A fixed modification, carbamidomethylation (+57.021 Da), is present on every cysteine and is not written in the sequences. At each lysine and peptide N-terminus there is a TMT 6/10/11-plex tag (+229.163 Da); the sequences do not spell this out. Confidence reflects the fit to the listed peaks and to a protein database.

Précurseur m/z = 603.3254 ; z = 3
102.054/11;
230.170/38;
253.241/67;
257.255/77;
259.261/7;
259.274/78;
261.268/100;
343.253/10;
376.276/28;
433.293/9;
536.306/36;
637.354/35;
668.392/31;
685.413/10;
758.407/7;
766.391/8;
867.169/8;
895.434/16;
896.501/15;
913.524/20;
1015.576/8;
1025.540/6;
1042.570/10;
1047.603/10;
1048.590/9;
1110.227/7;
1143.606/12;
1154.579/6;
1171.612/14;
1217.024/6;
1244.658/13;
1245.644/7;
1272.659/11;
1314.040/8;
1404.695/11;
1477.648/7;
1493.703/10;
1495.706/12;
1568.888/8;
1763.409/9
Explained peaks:
* 376.276 = y1 +K
* 536.306 = y2 +C
* 637.354 = y3 +T
* 766.391 = y4 +E
* 895.434 = y5 +E
* 343.253 = b1 +I
* 685.413 = b4 +RAD
* 913.524 = b6 +LD
* 1042.570 = b7 +E
* 1171.612 = b8 +E
* 1272.659 = b9 +T
* 668.392 = b4-17
* 896.501 = b6-17
* 1025.540 = b7-17
* 1154.579 = b8-17
* 1244.658 = a9
* 102.054 = imm E
* 230.170 = intact tag
Putative peptide: IRADLDEETCK
Conf.: 99%
Next best: -
Molecular formula: C70[13C]8H132N18[15N]2O26S
Calculated monoisotopic mass: 1806.9551 Da
Precursor error: -0.4 ppm
Matched intensity: 40%
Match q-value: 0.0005
Protein match: Uncharacterized protein (MGAL_10B077567, A0A8B6HIW0)
Position in protein: 229-239
Observed mass: 1806.954 Da
Order not shown by the fragments: R2-D4, L5-D6

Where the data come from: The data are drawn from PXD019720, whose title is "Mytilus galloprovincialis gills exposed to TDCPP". The sample was sourced from Mytilus galloprovincialis. Conditions of this sample: run type: fraction series; material: gills; mixed conditions: control, solvent control (acetone) and TDCPP 10 µg/L at 7 and 28 days; extract: high pH reversed-phase peptide fraction; fraction: fraction 3. Protease for the digest: trypsin. Measurements were performed with LTQ Orbitrap Elite as the instrument.